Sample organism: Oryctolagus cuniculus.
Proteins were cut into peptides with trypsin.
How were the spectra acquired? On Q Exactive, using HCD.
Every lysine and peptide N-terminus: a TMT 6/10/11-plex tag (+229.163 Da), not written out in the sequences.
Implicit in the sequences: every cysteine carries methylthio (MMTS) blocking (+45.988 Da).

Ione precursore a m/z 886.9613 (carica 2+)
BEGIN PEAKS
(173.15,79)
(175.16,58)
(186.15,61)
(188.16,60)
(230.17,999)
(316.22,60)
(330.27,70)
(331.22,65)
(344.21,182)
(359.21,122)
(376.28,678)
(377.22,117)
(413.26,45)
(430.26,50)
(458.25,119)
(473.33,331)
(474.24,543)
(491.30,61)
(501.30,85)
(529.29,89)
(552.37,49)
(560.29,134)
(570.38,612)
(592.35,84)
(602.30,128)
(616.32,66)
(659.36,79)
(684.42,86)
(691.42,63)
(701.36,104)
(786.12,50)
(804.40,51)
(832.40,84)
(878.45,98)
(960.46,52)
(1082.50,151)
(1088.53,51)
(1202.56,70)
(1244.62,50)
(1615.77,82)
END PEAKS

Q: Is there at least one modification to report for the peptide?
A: No, none.

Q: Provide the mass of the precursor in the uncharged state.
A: Taking the proton mass 1.00728 off the m/z and then multiplying by 2 gives 1771.908 Da.

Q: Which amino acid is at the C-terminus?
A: K, lysine.

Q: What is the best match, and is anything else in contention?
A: NNASTSYDVTDK (prob. 99%)

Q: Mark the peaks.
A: 376.28 -> y1 | 491.30 -> y2 | 592.35 -> y3 | 691.42 -> y4 | 1244.62 -> y9 | 344.21 -> b1 | 458.25 -> b2 | 529.29 -> b3 | 616.32 -> b4 | 804.40 -> b6 | 1082.50 -> b8 | 316.22 -> a1 | 430.26 -> a2 | 501.30 -> a3 | 878.45 -> parent-NH3^2+ | 230.17 -> tag ion

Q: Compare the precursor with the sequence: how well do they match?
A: Expected m/z 886.9570; deviation +4.9 ppm.